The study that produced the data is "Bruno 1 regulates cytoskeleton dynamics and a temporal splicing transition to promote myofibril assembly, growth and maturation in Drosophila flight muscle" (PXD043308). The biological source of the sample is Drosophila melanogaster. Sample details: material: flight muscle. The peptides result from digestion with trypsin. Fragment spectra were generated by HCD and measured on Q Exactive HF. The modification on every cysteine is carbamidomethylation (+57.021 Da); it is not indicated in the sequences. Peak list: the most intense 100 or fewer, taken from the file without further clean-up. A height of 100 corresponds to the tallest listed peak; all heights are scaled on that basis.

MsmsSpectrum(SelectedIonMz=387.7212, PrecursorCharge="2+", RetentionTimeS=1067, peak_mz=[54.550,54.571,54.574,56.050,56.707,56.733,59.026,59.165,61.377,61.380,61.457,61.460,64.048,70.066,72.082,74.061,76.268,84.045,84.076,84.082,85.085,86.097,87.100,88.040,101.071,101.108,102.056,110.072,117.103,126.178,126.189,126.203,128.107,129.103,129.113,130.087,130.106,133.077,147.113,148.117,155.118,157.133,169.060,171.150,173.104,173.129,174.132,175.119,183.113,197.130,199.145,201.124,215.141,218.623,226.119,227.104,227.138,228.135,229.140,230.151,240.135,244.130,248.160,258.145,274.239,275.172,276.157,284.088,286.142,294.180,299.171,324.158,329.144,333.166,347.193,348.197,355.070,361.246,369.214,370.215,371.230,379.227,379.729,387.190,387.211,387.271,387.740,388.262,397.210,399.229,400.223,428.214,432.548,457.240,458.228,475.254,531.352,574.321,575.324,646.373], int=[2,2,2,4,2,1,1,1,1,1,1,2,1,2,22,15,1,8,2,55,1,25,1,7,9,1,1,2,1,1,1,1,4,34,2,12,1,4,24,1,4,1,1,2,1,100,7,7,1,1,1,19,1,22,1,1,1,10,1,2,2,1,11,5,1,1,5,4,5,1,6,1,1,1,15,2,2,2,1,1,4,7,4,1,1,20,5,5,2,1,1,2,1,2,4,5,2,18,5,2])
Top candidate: TVVQAEK
Estimated confidence: 99%
Calculated monoisotopic mass: 773.4283 Da | Explained intensity: 66% | Bonds covered: 5 of 6 | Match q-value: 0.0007 | From protein: Adenylate kinase 2 (Ak2, Q9U915) | Protein positions: 107-113 | Order taken from the database: T1-V2
Annotation:
- y1, 147.113
- y2, 276.157
- y3, 347.193
- y4, 475.254
- y5, 574.321
- b2, 201.124
- y1-H2O, 129.103
- y1-NH3, 130.087
- y2-H2O, 258.145
- y4-H2O, 457.240
- y4-NH3, 458.228
- b2-H2O, 183.113
- a1, 74.061
- a2, 173.129
- int VV-CO, 171.150
- int VV, 199.145
- int VQ, 228.135
- int VQA, 299.171
- int QAE, 329.144
- int VQAE, 428.214
- Imm-V, 72.082
- Imm-E-H2O, 84.045
- Imm-K-NH3, 84.082
- Imm-Q, 101.071
- Imm-K, 101.108
- Imm-E, 102.056
- Imm-K-NH3 13C, 85.085
- y1-H2O 13C, 130.106
- y1 13C, 148.117
- a2 13C, 174.132
- int VQ 13C, 229.140
- y3 13C, 348.197
- y5 13C, 575.324